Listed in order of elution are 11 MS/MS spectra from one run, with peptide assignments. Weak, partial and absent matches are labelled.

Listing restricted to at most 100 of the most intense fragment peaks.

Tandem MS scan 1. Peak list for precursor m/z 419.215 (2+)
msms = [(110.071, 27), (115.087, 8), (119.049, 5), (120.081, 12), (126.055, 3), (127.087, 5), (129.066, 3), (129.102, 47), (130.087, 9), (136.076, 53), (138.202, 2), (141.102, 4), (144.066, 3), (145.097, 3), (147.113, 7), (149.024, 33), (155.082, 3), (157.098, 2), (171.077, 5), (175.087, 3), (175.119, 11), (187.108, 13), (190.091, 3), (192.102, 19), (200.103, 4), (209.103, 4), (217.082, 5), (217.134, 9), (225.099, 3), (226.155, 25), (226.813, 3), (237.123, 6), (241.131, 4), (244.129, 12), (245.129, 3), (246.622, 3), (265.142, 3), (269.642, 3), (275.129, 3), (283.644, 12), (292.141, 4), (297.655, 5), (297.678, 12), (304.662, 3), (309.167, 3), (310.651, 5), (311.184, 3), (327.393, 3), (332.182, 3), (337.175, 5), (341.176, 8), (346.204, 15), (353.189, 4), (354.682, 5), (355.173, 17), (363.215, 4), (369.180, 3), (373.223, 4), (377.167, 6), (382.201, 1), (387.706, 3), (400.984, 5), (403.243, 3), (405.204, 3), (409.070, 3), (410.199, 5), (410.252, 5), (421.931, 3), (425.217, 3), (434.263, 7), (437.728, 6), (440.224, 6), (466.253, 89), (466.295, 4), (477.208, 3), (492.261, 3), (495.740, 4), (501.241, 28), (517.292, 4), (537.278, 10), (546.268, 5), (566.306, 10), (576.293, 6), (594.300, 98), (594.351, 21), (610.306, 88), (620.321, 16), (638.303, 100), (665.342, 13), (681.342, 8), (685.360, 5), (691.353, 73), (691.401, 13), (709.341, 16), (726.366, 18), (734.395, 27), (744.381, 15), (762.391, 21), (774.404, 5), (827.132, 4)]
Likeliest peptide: GPREPGPAG (confidence 95%)
Elemental formula: C35H56N12O12
Calculated mass: 836.4141 Da
Explained intensity: 25%
Cleavages seen: 7 of 8
Protein: Epiplakin (EPPK1, P58107)
Organism: Homo sapiens
Interpreted peaks: 127.087: a2, 129.066: y2-H2O, 155.082: b2, 244.129: y3, 297.655: b6++, 311.184: b3, 337.175: b7-H2O++, 440.224: b4, 537.278: b5, 566.306: a6, 576.293: b6-H2O, 594.300: b6, 665.342: y7-H2O, 691.353: b7, 734.395: a8, 744.381: b8-H2O, 762.391: b8

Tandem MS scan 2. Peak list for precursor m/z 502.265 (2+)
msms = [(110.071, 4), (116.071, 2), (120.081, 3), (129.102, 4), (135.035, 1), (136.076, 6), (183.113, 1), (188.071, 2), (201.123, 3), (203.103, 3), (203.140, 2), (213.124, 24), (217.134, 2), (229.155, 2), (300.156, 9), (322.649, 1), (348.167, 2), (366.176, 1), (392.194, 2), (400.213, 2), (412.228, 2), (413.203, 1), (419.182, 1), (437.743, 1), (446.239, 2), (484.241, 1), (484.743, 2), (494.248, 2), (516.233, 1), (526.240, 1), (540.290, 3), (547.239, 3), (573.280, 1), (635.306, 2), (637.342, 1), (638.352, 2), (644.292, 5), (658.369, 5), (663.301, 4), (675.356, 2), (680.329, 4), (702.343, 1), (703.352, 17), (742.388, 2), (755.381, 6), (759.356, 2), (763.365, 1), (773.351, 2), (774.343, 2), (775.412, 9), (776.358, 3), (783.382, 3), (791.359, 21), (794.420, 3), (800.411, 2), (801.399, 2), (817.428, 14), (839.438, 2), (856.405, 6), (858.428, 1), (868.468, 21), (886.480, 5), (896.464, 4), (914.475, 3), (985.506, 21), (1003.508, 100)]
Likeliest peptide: no confident match

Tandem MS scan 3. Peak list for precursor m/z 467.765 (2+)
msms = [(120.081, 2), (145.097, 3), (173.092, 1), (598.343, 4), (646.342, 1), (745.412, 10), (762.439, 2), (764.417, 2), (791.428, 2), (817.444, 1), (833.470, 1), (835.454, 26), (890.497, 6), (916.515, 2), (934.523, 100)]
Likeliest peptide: TAFGGRRAV (confidence 90%)
Elemental formula: C40H67N15O11
Calculated mass: 933.5144 Da
Explained intensity: 76%
Cleavages seen: 3 of 8
Protein: Coagulation factor XIII A chain (F13A1, P00488)
Organism: Homo sapiens
Interpreted peaks: 120.081: imm F, 145.097: a2, 173.092: b2, 598.343: y6-NH3, 745.412: y7-NH3, 762.439: y7, 817.444: b8, 833.470: y8, 934.523: p

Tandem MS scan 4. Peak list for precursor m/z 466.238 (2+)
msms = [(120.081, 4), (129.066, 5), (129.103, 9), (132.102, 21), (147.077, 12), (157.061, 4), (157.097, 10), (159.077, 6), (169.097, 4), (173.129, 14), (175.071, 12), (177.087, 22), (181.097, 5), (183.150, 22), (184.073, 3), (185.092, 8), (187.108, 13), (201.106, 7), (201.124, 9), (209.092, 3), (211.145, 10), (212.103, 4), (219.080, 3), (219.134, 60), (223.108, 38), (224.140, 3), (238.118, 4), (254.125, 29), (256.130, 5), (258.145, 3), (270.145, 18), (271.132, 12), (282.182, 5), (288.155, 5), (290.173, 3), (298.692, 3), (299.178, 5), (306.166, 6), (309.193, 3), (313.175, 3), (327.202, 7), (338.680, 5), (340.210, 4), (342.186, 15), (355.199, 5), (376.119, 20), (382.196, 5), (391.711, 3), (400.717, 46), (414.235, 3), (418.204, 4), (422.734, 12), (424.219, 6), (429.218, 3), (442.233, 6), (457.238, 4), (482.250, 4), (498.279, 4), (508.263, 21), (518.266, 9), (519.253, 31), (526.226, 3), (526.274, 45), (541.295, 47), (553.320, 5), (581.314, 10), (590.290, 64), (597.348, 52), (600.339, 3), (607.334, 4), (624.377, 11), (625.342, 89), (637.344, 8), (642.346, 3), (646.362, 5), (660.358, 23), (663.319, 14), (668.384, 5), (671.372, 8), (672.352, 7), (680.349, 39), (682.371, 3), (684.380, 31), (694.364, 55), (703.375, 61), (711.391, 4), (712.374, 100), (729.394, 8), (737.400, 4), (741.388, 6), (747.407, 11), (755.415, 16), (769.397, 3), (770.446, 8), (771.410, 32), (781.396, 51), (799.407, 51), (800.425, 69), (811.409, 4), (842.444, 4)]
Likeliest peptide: MPLATGRDA (confidence 95%)
Elemental formula: C38H66N12O13S
Calculated mass: 930.4593 Da
Explained intensity: 19%
Cleavages seen: 5 of 8
Protein: Protein PRR14L (PRR14L, Q5THK1)
Organism: Homo sapiens
Interpreted peaks: 201.106: a2, 342.186: b3, 391.711: y8-H2O++, 400.717: y8++, 418.204: y4, 519.253: y5, 590.290: y6, 703.375: y7, 800.425: y8

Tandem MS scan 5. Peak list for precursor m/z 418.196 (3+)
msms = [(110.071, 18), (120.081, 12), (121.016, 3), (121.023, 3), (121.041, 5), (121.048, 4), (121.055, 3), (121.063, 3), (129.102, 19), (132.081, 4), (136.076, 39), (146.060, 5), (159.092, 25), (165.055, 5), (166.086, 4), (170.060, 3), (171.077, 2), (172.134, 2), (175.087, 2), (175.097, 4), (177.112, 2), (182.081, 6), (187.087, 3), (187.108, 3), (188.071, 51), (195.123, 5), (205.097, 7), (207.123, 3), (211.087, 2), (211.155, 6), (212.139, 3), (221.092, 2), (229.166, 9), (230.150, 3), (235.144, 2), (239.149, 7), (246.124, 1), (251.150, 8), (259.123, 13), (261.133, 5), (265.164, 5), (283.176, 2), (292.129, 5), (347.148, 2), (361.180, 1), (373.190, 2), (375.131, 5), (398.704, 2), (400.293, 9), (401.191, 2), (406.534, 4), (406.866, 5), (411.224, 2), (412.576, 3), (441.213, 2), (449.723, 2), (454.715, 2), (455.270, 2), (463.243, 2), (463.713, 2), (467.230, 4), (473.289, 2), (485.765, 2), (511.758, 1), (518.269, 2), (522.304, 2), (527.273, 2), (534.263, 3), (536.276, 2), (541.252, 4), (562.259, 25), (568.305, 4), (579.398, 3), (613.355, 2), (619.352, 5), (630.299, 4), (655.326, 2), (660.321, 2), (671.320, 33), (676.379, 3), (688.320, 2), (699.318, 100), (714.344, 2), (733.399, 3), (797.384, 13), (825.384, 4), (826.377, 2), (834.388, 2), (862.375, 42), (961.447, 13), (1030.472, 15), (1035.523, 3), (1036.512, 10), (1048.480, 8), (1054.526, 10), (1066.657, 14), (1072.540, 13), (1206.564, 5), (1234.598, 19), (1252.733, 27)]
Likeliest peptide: RSSSSGHYVSW (confidence 95%)
Elemental formula: C54H77N17O18
Calculated mass: 1251.5632 Da
Explained intensity: 44%
Cleavages seen: 5 of 10
Protein: Ubiquitin carboxyl-terminal hydrolase 14 (USP14, P54578)
Organism: Homo sapiens
Interpreted peaks: 110.071: imm H, 136.076: imm Y, 159.092: imm W, 187.087: y1-H2O, 205.097: y1, 292.129: y2, 373.190: y3-H2O, 534.263: a6, 562.259: b6, 671.320: a7, 699.318: b7, 834.388: a8, 862.375: b8, 961.447: b9, 1030.472: b10-H2O, 1048.480: b10

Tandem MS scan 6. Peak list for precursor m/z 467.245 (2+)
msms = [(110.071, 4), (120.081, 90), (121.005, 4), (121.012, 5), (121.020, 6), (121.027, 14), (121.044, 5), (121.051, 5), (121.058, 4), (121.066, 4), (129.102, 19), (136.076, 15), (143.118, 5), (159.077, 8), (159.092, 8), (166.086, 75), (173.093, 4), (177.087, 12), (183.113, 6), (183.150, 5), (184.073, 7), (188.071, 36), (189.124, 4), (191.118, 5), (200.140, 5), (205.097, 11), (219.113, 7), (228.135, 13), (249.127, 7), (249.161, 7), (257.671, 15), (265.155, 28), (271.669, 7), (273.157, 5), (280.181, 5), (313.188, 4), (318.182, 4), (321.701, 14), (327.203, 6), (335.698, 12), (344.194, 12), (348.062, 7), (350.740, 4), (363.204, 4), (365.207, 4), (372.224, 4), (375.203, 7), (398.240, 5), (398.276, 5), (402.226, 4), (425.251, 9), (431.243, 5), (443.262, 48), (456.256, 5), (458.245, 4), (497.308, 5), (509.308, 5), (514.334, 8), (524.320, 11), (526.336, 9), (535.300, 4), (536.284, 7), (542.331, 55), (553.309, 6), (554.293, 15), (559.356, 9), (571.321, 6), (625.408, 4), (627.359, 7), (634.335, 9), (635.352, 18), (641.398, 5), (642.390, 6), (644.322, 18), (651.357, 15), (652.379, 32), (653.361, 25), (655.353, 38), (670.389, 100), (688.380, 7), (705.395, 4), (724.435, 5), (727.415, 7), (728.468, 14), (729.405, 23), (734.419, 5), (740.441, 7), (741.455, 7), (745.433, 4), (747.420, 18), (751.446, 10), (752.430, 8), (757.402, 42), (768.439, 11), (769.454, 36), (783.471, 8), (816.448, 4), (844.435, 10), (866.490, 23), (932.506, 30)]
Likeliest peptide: DAIRMGLSA (confidence 90%)
Elemental formula: C38H68N12O13S
Calculated mass: 932.4750 Da
Explained intensity: 12%
Cleavages seen: 6 of 8
Protein: Acetoacetyl-CoA synthetase (AACS, Q86V21)
Organism: Homo sapiens
Interpreted peaks: 159.077: a2, 177.087: y2, 365.207: y7-H2O++, 456.256: b4, 458.245: p-H2O++, 634.335: y6, 644.322: b6, 729.405: y7-H2O, 747.420: y7, 757.402: b7, 844.435: b8
Probable second peptide in the scan: GSKAVVQVF (2+), giving 166.086: y1, 265.155: y2, 273.157: b3, 344.194: b4, 443.262: b5, 542.331: b6, 670.389: b7, 769.454: b8

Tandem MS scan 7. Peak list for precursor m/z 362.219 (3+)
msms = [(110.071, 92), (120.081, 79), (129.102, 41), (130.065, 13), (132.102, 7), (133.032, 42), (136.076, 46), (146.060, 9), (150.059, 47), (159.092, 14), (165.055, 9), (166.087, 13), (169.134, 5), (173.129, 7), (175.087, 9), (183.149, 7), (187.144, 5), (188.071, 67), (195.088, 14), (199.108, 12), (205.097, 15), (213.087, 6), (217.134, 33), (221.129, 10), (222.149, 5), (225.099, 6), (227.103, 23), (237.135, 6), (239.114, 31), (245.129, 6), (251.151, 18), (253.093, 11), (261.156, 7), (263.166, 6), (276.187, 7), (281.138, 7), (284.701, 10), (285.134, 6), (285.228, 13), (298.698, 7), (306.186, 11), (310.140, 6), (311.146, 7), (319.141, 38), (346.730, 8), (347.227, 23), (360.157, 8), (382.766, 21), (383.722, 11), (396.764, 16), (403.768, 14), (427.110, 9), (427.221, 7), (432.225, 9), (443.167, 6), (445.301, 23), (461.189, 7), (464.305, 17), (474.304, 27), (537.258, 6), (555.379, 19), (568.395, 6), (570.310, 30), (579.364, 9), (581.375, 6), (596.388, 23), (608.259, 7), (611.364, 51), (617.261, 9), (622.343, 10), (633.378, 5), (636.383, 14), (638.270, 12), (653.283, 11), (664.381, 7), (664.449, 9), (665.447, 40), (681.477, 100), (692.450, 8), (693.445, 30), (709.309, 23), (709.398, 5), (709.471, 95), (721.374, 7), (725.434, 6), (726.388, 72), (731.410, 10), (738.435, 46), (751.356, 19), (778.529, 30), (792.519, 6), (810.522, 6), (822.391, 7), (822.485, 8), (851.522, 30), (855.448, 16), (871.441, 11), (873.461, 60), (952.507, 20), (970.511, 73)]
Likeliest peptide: no reliable match

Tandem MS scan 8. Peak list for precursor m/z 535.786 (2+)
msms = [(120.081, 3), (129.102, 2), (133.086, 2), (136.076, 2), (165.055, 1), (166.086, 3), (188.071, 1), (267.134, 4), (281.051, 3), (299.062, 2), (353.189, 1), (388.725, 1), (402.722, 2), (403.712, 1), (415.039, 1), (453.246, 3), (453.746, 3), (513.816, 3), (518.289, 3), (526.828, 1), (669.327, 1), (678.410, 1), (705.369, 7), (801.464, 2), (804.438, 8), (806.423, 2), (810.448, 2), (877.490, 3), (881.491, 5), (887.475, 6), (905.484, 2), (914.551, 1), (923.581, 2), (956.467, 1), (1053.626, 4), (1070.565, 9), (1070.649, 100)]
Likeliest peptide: KARSFDVTF (confidence 70%)
Interpreted peaks: 120.081: imm F, 166.086: y1, 267.134: y2, 353.189: b6++, 402.722: b7++, 453.246: b8++, 705.369: b6, 804.438: b7, 877.490: a8, 887.475: b8-H2O, 905.484: b8, 1070.565: p

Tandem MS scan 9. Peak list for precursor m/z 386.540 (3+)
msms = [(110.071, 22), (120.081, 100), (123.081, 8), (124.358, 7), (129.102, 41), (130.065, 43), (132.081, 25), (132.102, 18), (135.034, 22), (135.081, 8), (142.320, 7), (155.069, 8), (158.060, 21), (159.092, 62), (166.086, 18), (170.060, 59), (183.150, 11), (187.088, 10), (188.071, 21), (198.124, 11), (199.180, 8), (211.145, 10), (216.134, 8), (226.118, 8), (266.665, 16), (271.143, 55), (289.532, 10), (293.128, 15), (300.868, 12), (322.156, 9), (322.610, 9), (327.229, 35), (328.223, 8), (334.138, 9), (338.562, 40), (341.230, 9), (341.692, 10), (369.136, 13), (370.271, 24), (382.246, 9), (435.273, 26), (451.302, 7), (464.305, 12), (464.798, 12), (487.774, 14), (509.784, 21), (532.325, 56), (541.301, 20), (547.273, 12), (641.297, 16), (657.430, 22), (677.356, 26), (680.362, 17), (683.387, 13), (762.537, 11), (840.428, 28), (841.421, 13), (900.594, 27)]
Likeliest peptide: none found

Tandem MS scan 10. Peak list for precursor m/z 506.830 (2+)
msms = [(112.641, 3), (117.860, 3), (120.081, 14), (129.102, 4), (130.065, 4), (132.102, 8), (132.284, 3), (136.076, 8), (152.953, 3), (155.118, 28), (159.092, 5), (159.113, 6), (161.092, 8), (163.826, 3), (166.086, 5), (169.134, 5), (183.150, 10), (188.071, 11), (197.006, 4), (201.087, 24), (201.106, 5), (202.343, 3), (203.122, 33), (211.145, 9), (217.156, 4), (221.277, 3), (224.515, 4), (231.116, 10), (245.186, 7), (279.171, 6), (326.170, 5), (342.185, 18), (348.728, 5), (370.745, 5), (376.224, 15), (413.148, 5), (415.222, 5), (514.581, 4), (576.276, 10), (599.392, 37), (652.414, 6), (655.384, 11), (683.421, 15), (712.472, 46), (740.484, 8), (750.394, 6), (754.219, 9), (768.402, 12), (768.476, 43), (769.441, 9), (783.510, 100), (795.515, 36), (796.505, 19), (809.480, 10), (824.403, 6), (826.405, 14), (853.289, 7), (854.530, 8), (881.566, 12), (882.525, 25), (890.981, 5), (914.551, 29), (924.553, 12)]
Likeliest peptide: KTAPRITLL (confidence 40%)
Interpreted peaks: 132.102: y1, 245.186: y2, 376.224: b7-NH3++, 712.472: y6, 740.484: a7, 768.476: b7, 783.510: y7, 881.566: b8

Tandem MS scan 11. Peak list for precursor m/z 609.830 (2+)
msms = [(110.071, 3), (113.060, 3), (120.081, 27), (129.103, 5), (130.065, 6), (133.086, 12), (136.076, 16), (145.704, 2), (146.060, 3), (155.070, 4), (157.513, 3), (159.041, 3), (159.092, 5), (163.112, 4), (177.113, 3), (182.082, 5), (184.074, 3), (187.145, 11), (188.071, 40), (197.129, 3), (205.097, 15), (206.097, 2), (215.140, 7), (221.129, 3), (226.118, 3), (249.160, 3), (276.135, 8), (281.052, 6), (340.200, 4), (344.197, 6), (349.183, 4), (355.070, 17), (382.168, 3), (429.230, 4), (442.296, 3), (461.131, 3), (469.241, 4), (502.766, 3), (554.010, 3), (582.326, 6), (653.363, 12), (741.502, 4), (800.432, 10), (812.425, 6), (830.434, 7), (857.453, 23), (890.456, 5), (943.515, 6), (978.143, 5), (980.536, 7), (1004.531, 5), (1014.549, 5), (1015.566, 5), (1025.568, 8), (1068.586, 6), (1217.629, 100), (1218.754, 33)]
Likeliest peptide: ITFPNKEIAW (confidence 90%)
Elemental formula: C59H87N13O15
Calculated mass: 1217.6445 Da
Explained intensity: 32%
Cleavages seen: 5 of 9
Protein: RNA-binding protein 41 (RBM41, Q96IZ5)
Organism: Homo sapiens
Interpreted peaks: 120.081: imm F, 159.092: imm W, 187.145: a2, 197.129: b2-H2O, 205.097: y1, 215.140: b2, 276.135: y2, 340.200: int(PNK), 344.197: b3-H2O, 429.230: y7++, 469.241: int(PNKE), 502.766: y8++, 582.326: int(PNKEI), 653.363: int(PNKEIA), 812.425: b7-H2O, 830.434: b7, 857.453: y7, 943.515: b8, 1004.531: y8

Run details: The sample was sourced from Homo sapiens. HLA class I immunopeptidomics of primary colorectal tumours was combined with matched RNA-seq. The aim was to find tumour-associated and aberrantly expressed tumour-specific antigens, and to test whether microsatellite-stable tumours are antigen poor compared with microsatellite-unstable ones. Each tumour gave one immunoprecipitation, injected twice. Experimental condition: material: primary tumor tissue (colon); clinical group: colorectal adenocarcinoma; extract: HLA class I peptides (W6/32 immunoprecipitation). Prep note: protease digestion skipped. The measurements were made on Orbitrap Ascend.